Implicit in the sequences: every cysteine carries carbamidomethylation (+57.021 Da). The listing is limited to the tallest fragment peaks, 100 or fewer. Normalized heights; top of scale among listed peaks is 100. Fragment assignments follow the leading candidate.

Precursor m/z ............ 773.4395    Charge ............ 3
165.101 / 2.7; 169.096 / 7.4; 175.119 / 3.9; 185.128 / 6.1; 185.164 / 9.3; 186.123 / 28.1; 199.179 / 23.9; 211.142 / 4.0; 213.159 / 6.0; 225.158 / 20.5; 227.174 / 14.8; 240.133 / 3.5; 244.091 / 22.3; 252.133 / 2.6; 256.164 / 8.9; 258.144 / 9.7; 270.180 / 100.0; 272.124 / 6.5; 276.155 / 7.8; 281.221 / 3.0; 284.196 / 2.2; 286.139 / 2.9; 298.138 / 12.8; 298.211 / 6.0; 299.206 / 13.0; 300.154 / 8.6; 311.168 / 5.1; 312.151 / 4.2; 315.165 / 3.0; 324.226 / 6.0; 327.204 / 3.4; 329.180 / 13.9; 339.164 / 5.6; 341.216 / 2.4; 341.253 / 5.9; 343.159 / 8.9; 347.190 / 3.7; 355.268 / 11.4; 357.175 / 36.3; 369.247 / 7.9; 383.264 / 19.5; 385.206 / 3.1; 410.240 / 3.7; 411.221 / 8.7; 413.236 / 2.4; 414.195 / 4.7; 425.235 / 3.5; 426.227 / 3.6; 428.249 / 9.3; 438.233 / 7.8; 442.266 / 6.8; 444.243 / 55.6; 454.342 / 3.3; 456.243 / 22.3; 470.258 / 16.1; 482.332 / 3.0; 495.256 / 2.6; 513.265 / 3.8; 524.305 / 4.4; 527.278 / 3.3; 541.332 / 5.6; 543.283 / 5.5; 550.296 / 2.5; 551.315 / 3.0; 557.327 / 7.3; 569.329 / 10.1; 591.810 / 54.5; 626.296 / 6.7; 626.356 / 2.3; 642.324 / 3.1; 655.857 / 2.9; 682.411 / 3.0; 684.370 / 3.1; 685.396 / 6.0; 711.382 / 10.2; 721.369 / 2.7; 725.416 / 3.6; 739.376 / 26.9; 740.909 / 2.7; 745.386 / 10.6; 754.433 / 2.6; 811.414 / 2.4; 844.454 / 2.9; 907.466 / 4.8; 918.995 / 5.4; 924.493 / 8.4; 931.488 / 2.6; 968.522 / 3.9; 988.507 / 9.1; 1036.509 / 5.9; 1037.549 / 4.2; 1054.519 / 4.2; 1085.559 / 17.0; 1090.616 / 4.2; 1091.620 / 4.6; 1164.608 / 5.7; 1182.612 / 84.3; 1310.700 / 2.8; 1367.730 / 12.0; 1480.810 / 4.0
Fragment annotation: 276.155 [y2+ +EK]; 347.190 [y3+ +A]; 444.243 [y4+ +P]; 557.327 [y5+ +L]; 745.386 [y7+ +GM]; 844.454 [y8+ +V]; 931.488 [y9+ +S]; 988.507 [y10+ +G]; 1085.559 [y11+ +P]; 543.283 [y11++]; 1182.612 [y12+ +P]; 591.810 [y12++]; 1310.700 [y13+ +K]; 655.857 [y13++]; 1367.730 [y14+ +G]; 684.370 [y14++]; 1480.810 [y15+ +I]; 740.909 [y15++]; 918.995 [y19++]; 968.522 [y20++ +V]; 754.433 [y23+++ +VLI]; 270.180 [b3+ +GVL]; 383.264 [b4+ +I]; 482.332 [b5+ +V]; 725.416 [b8+ +GDA]; 258.144 [y2-H2O+]; 329.180 [y3-H2O+]; 1164.608 [y12-H2O+]; 355.268 [a4+]; 169.096 [int PA]; 185.128 [int AL]; 185.164 [int VL-CO]; 186.123 [int GK]; 199.179 [int LI-CO]; 211.142 [int LP]; 213.159 [int VL]; 227.174 [int LI]; 244.091 [int GDA]; 252.133 [int PPG]; 272.124 [int VGD]; 284.196 [int LIG]; 298.138 [int PAE]; 298.211 [int ALI]; 299.206 [int IGK]; 300.154 [int DAL]; 339.164 [int PPGS]; 343.159 [int VGDA]; 357.175 [int GDAL]; 385.206 [int IVGD]; 411.221 [int LPAE]; 413.236 [int DALI]; 438.233 [int PPGSV]; 495.256 [int PPGSVG]
Top hit: GVLIVGDALIGKPPGSVGMLPAEK
ID confidence: almost certain, 99%
Not ruled out: none close
Elemental formula: C105H180N26O30S | Calculated mass: 2317.3079 Da | Backbone bonds with an ion: 18 of 23 | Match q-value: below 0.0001 | Protein match: Metallo-beta-lactamase domain-containing protein (NITMOv2_1319, A0A0K2GAX6) | Residues: 131-154 | Measured neutral mass: 2317.297 Da

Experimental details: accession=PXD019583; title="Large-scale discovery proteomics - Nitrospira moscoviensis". Organism: Nitrospira moscoviensis. Experimental condition: run type: fraction series; strain: M-1; genome: NZ_CP011801.1; material: cells; medium: NOB mineral salts medium with nitrite; setting: membrane bioreactor, steady state; extract: soluble protein fraction, high pH reversed-phase fractionated; fraction: high pH fraction 6. Protease used: trypsin. These spectra were measured on Q Exactive.